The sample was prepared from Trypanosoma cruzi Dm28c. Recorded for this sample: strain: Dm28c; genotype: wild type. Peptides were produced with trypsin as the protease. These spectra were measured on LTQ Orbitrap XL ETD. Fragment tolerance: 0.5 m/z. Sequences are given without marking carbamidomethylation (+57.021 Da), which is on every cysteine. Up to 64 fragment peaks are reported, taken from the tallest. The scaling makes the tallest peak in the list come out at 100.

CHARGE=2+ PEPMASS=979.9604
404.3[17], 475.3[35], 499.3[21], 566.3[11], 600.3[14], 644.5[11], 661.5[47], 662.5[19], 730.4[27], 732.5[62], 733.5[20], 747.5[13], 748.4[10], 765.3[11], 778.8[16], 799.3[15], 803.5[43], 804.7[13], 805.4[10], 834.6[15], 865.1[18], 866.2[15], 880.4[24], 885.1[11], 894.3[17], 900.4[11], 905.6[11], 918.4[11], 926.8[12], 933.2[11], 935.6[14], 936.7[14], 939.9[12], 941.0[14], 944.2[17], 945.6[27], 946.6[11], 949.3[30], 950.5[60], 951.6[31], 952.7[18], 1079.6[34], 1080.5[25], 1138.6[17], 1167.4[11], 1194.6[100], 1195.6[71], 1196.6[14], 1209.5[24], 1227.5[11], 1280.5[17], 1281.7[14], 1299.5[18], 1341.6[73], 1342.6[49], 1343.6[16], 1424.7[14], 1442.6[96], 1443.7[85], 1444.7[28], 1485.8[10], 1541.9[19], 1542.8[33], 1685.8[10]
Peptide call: N[+0.9840]GTGSVTFDEFAAWASAVK
Match confidence: fairly confident
PTMs: deamidation on N1
Chemical formula: C88H127N21O30
Theoretical neutral mass: 1957.9058 Da
Mass error: +0.2 ppm
Explained intensity: 69%
Bond coverage: 13 of 18
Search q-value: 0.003
Residues whose order the peaks leave open: N1-G2, G4-S5, S16-K19
Annotation: 404.3 (y4) | 475.3 (y5) | 661.5 (y6) | 732.5 (y7) | 803.5 (y8) | 950.5 (y9) | 1079.6 (y10) | 1194.6 (y11) | 1341.6 (y12) | 1442.6 (y13) | 1541.9 (y14) | 1685.8 (y16) | 894.3 (y17++) | 765.3 (b8) | 880.4 (b9) | 1227.5 (b12) | 644.5 (y6-NH3) | 1424.7 (y13-H2O) | 499.3 (b6-H2O) | 600.3 (b7-H2O) | 747.5 (b8-H2O) | 1138.6 (b11-H2O) | 1209.5 (b12-H2O) | 1280.5 (b13-H2O) | 662.5 (y6 iso1) | 733.5 (y7 iso1) | 804.7 (y8 iso1) | 951.6 (y9 iso1) | 1080.5 (y10 iso1) | 1195.6 (y11 iso1) | 1281.7 (b13-H2O iso1) | 1342.6 (y12 iso1) | 1443.7 (y13 iso1)